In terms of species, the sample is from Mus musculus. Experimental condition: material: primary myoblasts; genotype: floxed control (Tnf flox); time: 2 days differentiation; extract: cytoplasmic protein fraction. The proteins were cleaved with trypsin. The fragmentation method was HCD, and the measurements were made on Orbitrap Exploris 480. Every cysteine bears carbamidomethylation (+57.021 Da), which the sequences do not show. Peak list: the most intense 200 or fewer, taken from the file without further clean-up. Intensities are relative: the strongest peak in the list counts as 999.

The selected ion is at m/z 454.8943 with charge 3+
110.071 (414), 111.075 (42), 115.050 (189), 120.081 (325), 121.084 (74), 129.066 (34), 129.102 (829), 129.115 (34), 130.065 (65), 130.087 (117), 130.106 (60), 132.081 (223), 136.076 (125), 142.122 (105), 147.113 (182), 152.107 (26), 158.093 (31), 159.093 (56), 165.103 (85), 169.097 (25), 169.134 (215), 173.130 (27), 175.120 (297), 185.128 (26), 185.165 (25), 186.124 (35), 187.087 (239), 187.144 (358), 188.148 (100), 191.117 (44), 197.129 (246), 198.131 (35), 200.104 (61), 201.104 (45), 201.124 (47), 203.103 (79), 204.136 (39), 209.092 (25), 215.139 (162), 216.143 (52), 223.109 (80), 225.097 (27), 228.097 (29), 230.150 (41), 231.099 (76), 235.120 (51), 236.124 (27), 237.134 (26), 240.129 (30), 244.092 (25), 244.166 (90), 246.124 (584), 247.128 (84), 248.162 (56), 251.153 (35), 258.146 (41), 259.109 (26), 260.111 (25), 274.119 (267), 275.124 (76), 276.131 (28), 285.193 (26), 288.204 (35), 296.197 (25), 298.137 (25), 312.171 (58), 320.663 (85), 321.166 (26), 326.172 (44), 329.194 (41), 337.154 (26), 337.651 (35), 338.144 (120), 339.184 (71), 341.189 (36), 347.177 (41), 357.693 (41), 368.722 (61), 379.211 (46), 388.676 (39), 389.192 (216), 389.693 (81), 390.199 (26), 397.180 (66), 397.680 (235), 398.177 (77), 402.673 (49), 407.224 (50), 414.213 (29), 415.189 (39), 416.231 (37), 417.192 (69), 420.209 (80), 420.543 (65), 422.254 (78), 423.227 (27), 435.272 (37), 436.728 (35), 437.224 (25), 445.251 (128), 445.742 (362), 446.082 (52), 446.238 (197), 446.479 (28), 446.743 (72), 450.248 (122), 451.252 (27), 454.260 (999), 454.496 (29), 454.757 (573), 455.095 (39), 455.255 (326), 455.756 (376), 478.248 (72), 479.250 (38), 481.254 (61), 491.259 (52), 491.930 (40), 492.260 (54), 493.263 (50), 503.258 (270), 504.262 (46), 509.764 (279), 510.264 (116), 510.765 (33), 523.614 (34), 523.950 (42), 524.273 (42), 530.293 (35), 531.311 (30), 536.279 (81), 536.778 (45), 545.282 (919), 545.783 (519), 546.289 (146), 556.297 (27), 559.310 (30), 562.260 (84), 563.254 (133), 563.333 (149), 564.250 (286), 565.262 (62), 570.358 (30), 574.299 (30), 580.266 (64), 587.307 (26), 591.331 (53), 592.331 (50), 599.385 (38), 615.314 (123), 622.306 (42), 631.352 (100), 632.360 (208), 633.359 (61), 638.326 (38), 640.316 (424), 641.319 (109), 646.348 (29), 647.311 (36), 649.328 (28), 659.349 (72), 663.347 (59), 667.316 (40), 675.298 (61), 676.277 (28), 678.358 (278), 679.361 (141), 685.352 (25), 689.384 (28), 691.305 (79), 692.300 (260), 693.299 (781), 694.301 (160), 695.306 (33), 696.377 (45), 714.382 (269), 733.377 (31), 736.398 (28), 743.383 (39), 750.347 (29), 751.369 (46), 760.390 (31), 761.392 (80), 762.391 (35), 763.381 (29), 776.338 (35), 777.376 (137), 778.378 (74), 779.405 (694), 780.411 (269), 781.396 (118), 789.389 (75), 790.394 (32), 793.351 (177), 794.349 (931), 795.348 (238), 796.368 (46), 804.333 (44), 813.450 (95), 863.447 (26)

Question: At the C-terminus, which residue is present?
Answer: Arginine, symbol R.

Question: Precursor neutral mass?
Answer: M = (m/z − 1.00728) × 3 = 1361.661 Da.

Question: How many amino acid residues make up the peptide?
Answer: Number of residues: 13.

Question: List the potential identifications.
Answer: SWAGALHHSSPGR
Est. probability: 99%
Alternatives: n/a

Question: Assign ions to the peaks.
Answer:
| m/z | ion |
|---|---|
| 175.120 | y1 |
| 329.194 | y3 |
| 165.103 | y3(2+) |
| 416.231 | y4 |
| 503.258 | y5 |
| 640.316 | y6 |
| 320.663 | y6(2+) |
| 777.376 | y7 |
| 389.192 | y7(2+) |
| 481.254 | y9(2+) |
| 509.764 | y10(2+) |
| 545.282 | y11(2+) |
| 638.326 | y12(2+) |
| 274.119 | b2 |
| 158.093 | y1-NH3 |
| 312.171 | y3-NH3 |
| 200.104 | y4-NH3(2+) |
| 622.306 | y6-H2O |
| 436.728 | y8-H2O(2+) |
| 437.224 | y8-NH3(2+) |
| 536.279 | y11-H2O(2+) |
| 246.124 | a2 |
| 379.211 | GALH internal |
| 110.071 | imm. H |
| 129.115 | imm. R |
| 159.093 | imm. W |
| 111.075 | imm. H isotope |
| 247.128 | a2 isotope |
| 275.124 | b2 isotope |
| 321.166 | y6(2+) isotope |
| 389.693 | y7(2+) isotope |
| 504.262 | y5 isotope |
| 510.264 | y10(2+) isotope |
| 510.765 | y10(2+) 2nd isotope |
| 536.778 | y11-H2O(2+) isotope |
| 545.783 | y11(2+) isotope |
| 546.289 | y11(2+) 2nd isotope |
| 641.319 | y6 isotope |
| 778.378 | y7 isotope |

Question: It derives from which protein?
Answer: MAP7 domain-containing protein 1 (Map7d1, A2AJI0), residues 234 to 246.